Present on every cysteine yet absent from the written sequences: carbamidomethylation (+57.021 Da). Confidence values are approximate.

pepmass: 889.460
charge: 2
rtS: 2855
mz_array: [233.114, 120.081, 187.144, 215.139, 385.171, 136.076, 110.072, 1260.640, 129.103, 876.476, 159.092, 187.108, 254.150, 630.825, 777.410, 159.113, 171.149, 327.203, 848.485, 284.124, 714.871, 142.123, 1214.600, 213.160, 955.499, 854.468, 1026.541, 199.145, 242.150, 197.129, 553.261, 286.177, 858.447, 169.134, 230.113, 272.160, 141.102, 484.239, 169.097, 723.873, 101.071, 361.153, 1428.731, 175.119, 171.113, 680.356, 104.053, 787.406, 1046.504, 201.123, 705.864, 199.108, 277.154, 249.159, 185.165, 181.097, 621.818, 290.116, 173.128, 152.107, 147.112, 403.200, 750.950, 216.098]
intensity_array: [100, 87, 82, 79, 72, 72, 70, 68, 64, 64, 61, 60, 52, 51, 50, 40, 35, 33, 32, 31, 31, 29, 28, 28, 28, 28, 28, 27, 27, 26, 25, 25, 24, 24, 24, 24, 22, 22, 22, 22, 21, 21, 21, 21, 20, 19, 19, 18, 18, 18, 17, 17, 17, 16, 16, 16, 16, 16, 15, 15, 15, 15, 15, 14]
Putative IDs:
- LTGMAFRVPTADVSVVD (99%)
Modified residues: none
Chemical formula: C78H128N20O25S
Calculated mass: 1776.9080 Da
Cleavages seen: 9 of 16
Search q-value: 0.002
Observed mass: 1776.905 Da
Termini: one end was not made by the enzyme
Ion assignments: 104.053: imm(M) | 120.081: imm(F) | 187.144: a(2) | 197.129: b(2)-H2O | 215.139: b(2) | 233.114: y(2) | 254.150: b(3)-H2O | 272.160: b(3) | 286.177: internal-VSV | 290.116: internal-TGM | 361.153: internal-TGMA | 385.171: internal-PTAD | 403.200: b(4) | 484.239: internal-PTADV | 621.818: b(12)-H2O(2+) | 630.825: b(12)(2+) | 680.356: b(13)(2+) | 714.871: b(14)-H2O(2+) | 723.873: b(14)(2+) | 777.410: b(7) | 848.485: a(8) | 876.476: b(8) | 1260.640: b(12) | 1428.731: b(14)-H2O

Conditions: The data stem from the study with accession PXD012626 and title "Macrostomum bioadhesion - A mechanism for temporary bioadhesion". The sample was taken from Macrostomum lignano. Footprint, tail tissue or PNA pull-down proteins reduced (DTT), alkylated (iodoacetamide), digested with trypsin, chymotrypsin, V8, LysC or LysN, ZipTip C18 cleanup; nano-HPLC C18 column coupled to Q Exactive. Conditions of this sample: strain: DV1. The digestion used trypsin. Acquisition details: instrument Q Exactive, fragmentation HCD.